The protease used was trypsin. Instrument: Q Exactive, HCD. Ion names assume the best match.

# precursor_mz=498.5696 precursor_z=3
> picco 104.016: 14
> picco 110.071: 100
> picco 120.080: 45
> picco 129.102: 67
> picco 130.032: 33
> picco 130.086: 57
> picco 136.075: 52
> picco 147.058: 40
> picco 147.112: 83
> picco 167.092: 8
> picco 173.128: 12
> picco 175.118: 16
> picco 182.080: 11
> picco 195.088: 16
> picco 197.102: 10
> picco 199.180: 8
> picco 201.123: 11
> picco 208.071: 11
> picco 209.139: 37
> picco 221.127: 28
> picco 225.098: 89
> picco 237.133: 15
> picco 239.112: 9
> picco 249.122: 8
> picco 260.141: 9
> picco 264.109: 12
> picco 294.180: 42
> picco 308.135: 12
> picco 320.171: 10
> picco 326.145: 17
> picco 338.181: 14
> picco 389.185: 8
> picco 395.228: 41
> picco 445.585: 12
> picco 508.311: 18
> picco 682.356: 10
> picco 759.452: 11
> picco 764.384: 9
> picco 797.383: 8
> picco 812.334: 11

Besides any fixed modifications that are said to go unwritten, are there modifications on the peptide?
Yes, namely propionamide on C8.

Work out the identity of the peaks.
147.112	y1+
294.180	y2+
395.228	y3+
508.311	y4+
682.356	y5+
797.383	y6+
201.123	b2+
338.181	b3+
812.334	b7+
129.102	y1-H2O+
130.086	y1-NH3+
320.171	b3-H2O+
173.128	a2+
197.102	SH-CO internal
221.127	TF-CO internal
225.098	SH internal
239.112	HT internal
249.122	TF internal
308.135	SHT-H2O internal
326.145	SHT internal
389.185	C[Propionamide]LT internal
110.071	imm. H
120.080	imm. F

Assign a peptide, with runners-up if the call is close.
ISHTEEDC[Propionamide]LTFK, 0.90

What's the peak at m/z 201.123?
m/z 201.123, ion b2+, the first 2 residues (IS), charge 1+.

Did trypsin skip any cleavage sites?
Missed sites: 0.

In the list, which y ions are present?
y1, y2, y3, y4, y5 and y6.